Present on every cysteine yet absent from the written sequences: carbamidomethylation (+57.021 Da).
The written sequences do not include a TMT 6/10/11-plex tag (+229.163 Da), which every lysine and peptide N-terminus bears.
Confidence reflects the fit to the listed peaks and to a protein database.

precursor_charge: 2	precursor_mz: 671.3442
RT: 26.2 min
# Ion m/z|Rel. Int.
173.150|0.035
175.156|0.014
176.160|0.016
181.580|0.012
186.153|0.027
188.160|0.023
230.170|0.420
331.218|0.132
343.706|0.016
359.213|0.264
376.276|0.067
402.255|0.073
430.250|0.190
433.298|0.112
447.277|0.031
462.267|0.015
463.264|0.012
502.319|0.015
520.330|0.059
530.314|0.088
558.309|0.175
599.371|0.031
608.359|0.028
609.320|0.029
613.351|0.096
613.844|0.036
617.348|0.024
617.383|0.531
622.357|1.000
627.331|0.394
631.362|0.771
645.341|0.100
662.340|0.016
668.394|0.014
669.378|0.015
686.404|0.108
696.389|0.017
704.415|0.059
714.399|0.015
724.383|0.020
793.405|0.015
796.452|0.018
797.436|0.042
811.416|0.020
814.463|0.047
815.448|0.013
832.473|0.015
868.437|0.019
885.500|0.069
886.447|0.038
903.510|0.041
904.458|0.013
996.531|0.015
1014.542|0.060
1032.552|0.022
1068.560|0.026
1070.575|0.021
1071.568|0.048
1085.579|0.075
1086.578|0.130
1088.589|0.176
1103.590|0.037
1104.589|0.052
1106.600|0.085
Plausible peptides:
1. EAQS(ph)PSGK: very strong, 99%
Molecular formula: C48[13C]8H95N12[15N]2O21P; Theoretical neutral mass: 1340.6743 Da; Precursor mass error: -0.3 ppm; Bond coverage: 7 of 7; Taxon: Plasmodium falciparum; Stretches of unproven order: none
Fragment matches: 622.36 (parent-H3PO4++), 617.38 (y4+), 230.17 (cleaved tag), 627.33 (b4-H3PO4+), 359.21 (b1+), 430.25 (b2+), 558.31 (b3+), 331.22 (a1+), 433.30 (y2+), 686.40 (y5-H3PO4+), 530.31 (a3+), 402.26 (a2+), 885.50 (y7-H3PO4+), 376.28 (y1+), 520.33 (y3+), 814.46 (y6-H3PO4+), 599.37 (y4-H2O+), 811.42 (b6-H3PO4+), 724.38 (b5-H3PO4+), 868.44 (b7-H3PO4+), 343.71 (y5-H3PO4++), 662.34 (parent-H2O++), 502.32 (y3-H2O+)

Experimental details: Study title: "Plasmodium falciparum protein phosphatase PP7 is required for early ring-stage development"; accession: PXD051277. Source organism: Plasmodium falciparum 3D7. Conditions of this sample: strain: 3D7 DiCre PP7-HA:loxP; material: schizonts (saponin-lysed parasite pellet); medium: RPMI 1640 with Albumax II in human erythrocytes; extract: SMOAC phosphopeptide enrichment, basic reversed-phase fractionation; tmt channels: vehicle (DMSO) vs rapamycin-induced PP7 disruption, 5 each; fraction: fraction 4. Protein digestion was performed with trypsin. Tandem mass spectra were obtained on Orbitrap Eclipse by means of HCD fragmentation.